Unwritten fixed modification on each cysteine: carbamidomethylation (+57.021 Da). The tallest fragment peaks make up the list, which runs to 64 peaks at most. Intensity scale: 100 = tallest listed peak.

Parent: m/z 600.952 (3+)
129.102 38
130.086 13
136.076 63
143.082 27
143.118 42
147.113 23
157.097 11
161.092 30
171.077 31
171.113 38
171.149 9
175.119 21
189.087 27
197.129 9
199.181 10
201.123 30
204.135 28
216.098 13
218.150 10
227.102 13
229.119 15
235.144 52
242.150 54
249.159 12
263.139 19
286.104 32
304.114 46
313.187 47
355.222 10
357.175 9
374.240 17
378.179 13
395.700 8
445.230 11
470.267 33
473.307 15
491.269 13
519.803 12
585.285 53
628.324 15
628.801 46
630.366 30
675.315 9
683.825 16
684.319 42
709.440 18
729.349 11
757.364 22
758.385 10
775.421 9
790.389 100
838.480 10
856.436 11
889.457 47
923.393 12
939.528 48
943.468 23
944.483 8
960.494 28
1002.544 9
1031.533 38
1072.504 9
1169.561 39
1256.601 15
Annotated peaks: y10 2+ 585.285 | b3 304.114 | y11 2+ 628.801 | y12-NH3 2+ 684.319 | y10 1169.561 | y1-H2O 129.102 | b3-H2O 286.104 | b2-H2O 171.077 | y2-NH3 201.123 | a2 161.092 | b2 189.087 | y1 147.113 | y8 943.468 | y6 757.364 | y12-H2O 2+ 683.825 | y11 1256.601 | y5 628.324 | y1-NH3 130.086 | y3 378.179 | y4 491.269 | b7 729.349 | y7 856.436 | y2 218.150 | y9 1072.504 | int DLQ 357.175
Assignment: STDLQSPESVEHLCAK (0.99)
Elemental formula: C74H121N21O29S; Bonds covered: 13 of 15; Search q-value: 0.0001; Order not shown by the fragments: S1-T2, L4-Q5

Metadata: Protease used: trypsin.